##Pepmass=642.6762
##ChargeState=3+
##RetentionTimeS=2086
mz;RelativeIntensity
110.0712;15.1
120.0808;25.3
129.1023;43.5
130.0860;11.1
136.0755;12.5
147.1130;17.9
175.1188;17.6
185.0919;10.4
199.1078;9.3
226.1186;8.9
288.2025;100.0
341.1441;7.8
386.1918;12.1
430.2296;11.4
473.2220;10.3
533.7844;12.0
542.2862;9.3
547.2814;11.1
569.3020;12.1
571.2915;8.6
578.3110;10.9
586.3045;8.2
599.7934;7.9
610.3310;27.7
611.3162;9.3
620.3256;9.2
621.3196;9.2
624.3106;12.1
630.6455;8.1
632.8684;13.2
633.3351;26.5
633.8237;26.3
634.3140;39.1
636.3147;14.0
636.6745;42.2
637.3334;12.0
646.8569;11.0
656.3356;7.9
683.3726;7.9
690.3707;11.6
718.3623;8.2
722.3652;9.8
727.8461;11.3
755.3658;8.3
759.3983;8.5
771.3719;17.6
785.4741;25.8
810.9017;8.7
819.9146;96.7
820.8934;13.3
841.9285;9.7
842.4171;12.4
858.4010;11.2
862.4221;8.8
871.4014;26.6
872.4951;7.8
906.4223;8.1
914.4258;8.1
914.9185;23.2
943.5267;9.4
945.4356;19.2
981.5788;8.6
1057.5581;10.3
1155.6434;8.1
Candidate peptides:
#1 PRFLTLGPVSSHSSGDLR (secure)
PTMs: none
Calculated mass: 1925.0119 Da
Mass error: -2.7 ppm
Share of listed intensity explained: 45%
Bond coverage: 9 of 17
Order not shown by the fragments: P1-T5, G7-V9, S14-D16
Identified fragments: 288.2025 y2 | 819.9146 b16^2 | 636.6745 precursor-H2O^3 | 634.3140 y6 | 120.0808 imm F | 945.4356 y9 | 175.1188 y1 | 771.3719 y7 | 110.0712 imm H | 386.1918 y7^2 | 690.3707 b13^2 | 858.4010 y8 | 547.2814 y5 | 646.8569 b12^2 | 473.2220 y9^2 | 810.9017 b16-H2O^2 | 981.5788 b9 | 1155.6434 b11 | 599.7934 y12^2 | 656.3356 y13^2

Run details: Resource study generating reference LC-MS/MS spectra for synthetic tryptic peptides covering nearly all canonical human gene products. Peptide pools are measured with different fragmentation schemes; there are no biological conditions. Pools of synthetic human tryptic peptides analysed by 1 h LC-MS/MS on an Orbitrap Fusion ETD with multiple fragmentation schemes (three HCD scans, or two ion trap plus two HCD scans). Fragmentation by HCD. Sample: chemically synthesised peptides.